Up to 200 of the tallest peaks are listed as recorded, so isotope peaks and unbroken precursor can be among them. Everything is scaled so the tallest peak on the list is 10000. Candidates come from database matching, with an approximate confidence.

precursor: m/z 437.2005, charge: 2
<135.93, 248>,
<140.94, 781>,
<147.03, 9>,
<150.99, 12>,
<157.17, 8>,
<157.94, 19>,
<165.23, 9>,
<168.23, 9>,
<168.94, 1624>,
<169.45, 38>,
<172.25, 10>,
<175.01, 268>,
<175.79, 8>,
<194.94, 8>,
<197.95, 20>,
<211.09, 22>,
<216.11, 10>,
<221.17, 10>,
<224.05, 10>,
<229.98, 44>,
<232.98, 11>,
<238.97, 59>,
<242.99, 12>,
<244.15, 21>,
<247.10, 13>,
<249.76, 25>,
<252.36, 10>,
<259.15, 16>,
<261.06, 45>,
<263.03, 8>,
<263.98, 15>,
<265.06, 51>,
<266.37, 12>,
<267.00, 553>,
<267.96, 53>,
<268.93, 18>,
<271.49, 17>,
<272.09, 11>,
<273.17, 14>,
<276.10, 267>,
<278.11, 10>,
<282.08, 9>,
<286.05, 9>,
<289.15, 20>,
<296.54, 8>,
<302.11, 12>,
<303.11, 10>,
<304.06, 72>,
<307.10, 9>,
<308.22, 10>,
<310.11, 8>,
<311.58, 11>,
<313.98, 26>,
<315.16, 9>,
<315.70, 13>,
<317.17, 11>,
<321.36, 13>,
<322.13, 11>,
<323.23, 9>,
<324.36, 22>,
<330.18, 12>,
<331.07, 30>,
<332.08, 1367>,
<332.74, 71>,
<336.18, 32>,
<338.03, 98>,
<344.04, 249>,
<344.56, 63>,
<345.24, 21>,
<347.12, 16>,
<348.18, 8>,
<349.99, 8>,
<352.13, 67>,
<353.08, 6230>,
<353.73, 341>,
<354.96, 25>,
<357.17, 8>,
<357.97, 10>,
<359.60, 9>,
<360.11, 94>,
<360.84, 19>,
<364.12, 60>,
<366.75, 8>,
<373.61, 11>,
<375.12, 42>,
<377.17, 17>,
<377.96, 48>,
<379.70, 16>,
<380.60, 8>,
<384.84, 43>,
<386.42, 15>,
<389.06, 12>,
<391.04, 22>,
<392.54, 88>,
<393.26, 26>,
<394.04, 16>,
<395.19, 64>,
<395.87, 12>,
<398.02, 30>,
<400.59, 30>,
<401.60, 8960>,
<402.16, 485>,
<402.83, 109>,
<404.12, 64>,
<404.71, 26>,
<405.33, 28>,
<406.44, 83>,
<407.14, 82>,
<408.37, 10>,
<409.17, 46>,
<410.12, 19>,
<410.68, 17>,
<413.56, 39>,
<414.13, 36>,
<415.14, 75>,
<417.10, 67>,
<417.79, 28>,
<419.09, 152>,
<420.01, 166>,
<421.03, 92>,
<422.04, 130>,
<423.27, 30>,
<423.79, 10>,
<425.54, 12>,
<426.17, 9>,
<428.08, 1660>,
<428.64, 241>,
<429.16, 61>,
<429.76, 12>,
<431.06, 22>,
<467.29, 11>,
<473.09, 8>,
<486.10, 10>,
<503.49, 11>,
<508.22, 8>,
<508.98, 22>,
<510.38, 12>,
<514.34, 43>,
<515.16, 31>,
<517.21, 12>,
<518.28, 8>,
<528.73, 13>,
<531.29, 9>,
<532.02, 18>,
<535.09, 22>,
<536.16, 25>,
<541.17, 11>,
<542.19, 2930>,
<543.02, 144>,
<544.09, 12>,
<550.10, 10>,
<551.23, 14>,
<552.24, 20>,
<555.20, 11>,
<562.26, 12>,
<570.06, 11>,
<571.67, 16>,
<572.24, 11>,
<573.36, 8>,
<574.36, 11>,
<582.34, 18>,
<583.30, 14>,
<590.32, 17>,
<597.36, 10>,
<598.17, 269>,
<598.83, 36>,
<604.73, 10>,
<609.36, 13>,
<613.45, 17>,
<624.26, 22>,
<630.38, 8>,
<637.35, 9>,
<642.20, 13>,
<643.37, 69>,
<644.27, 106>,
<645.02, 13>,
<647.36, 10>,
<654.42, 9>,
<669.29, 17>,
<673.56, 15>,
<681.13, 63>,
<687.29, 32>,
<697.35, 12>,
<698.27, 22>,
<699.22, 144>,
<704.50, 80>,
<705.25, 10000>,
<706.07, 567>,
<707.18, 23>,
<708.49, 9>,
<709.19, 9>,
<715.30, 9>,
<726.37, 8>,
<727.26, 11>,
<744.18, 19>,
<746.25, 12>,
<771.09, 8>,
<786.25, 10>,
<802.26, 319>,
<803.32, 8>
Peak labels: 705.25 = y5 | 401.60 = y6 2+ | 353.08 = y5 2+ | 542.19 = y4 | 428.08 = prec-H2O 2+ | 168.94 = b2 | 332.08 = b3 | 140.94 = a2 | 706.07 = y5 iso1 | 802.26 = y6 | 598.17 = b5 | 175.01 = y1 | 276.10 = y2 | 135.93 = Y immonium | 543.02 = y4 iso1 | 803.32 = y6 iso1
Candidate peptides:
* APYCYTR: 99%
Elemental formula: C39H56N10O11S
Calculated mass: 872.3851 Da
Precursor error: +1.6 ppm
Explained intensity: 84%
Source protein: Apolipoprotein(a) (LPA, P08519)
Species: Homo sapiens
Precursor neutral mass: 872.386 Da
Order not fixed by the main ion series: C4-Y5

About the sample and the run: Biological source: Homo sapiens. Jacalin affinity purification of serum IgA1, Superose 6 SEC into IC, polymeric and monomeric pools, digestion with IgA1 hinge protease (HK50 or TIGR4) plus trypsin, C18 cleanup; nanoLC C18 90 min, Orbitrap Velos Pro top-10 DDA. Cleavage enzyme: trypsin. For these measurements the instrument was LTQ Orbitrap Velos. Fragment m/z values are accurate only to about 0.5.